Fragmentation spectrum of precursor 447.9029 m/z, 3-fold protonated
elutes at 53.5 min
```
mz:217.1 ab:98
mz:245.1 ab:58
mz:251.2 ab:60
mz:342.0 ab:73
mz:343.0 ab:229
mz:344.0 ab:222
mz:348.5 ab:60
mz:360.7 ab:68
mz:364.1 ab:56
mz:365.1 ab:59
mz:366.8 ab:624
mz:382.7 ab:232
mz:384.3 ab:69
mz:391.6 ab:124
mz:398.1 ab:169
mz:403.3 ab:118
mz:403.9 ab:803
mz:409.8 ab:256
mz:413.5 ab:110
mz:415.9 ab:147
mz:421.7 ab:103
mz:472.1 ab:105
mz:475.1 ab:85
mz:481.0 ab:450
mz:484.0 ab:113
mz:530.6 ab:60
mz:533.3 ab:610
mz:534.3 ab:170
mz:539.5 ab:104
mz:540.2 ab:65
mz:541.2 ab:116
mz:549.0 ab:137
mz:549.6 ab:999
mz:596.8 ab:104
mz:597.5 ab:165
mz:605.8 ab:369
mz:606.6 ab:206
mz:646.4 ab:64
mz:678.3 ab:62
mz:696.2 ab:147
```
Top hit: DEHINSLVRKM
P(correct): 99%
PTMs: none
Elemental formula: C56H96N18O18S
Theoretical neutral mass: 1340.6871 Da
Share of listed intensity explained: 48%
Backbone bonds with an ion: 6 of 10
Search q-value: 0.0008
Taxon: Schizosaccharomyces pombe
Peptide ends: one end was not made by the enzyme
Order not fixed by the main ion series: I4-S6, V8-K10
Peak identities:
```
mz:217.1 ab:98 "a2"
mz:245.1 ab:58 "b2"
mz:251.2 ab:60 "unknown"
mz:342.0 ab:73 "unknown"
mz:343.0 ab:229 "unknown"
mz:344.0 ab:222 "unknown"
mz:348.5 ab:60 "b6++"
mz:360.7 ab:68 "unknown"
mz:364.1 ab:56 "b3-H2O"
mz:365.1 ab:59 "unknown"
mz:366.8 ab:624 "y9+++"
mz:382.7 ab:232 "unknown"
mz:384.3 ab:69 "unknown"
mz:391.6 ab:124 "unknown"
mz:398.1 ab:169 "unknown"
mz:403.3 ab:118 "unknown"
mz:403.9 ab:803 "unknown"
mz:409.8 ab:256 "y10+++"
mz:413.5 ab:110 "unknown"
mz:415.9 ab:147 "unknown"
mz:421.7 ab:103 "unknown"
mz:472.1 ab:105 "unknown"
mz:475.1 ab:85 "unknown"
mz:481.0 ab:450 "y8++"
mz:484.0 ab:113 "unknown"
mz:530.6 ab:60 "unknown"
mz:533.3 ab:610 "y4"
mz:534.3 ab:170 "y4 M+1"
mz:539.5 ab:104 "unknown"
mz:540.2 ab:65 "unknown"
mz:541.2 ab:116 "unknown"
mz:549.0 ab:137 "unknown"
mz:549.6 ab:999 "y9++"
mz:596.8 ab:104 "b10++"
mz:597.5 ab:165 "unknown"
mz:605.8 ab:369 "unknown"
mz:606.6 ab:206 "unknown"
mz:646.4 ab:64 "y5"
mz:678.3 ab:62 "b6-H2O"
mz:696.2 ab:147 "b6"
```

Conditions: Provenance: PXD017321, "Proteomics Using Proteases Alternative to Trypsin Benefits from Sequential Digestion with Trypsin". Origin (species): Schizosaccharomyces pombe OY26. Conditions of this sample: strain: oy26; material: whole cell lysate; extract: in-gel digest with AspN. Enzyme: Asp-N. The measurements used LTQ Orbitrap Elite as the mass spectrometer and CID for fragmentation. Low-resolution MS/MS; allow 0.5 m/z on fragment masses.